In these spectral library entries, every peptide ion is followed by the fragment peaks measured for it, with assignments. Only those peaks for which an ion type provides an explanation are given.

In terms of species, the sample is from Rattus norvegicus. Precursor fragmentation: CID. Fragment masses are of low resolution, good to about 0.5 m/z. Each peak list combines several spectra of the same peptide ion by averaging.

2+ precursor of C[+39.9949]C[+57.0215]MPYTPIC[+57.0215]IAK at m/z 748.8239
491.30	14	y4
522.90	25	y9-H2O^2
531.80	52	y9^2 or b4
695.10	60	b5
696.00	26	b5 isotope
701.40	100	y6
702.40	13	y6 isotope
739.70	33	p-H2O^2
796.10	51	b6
802.40	67	y7
1062.50	62	y9
1279.20	21	b10
1350.30	14	b11
Estimated confidence: secure, 99%